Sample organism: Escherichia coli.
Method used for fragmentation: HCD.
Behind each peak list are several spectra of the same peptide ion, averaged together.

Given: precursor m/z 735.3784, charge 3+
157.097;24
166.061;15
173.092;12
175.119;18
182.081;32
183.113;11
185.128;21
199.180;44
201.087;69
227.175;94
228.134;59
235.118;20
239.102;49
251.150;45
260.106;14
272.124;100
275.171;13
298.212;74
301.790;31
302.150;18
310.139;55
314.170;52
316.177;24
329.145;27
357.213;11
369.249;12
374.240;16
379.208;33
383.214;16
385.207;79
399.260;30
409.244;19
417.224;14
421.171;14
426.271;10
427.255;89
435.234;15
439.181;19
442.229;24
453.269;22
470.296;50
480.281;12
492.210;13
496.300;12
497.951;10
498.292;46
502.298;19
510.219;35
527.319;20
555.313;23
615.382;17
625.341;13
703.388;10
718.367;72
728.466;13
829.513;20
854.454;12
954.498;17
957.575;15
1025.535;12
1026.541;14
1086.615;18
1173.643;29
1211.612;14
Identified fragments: 175.119 [y1]; 251.150 [b2]; 379.208 [b3]; 383.214 [y3]; 496.300 [y4]; 625.341 [y5]; 703.388 [b7]; 954.498 [y8]; 1025.535 [y9]; 1026.541 [y9 iso1]
Interpretation: IHQPLGGYQGQATDIEIHAR - 90%
Modifications: none
Monoisotopic mass: 2203.1134 Da
Share of listed intensity explained: 10%
Cleavages seen: 9 of 19
From protein: ATP-dependent Clp protease proteolytic subunit (clpP, P0A6G7)
Taxon: Escherichia coli
Residues whose order the peaks leave open: I1-H2, P4-G7, Y8-Q11, T13-I15, H18-A19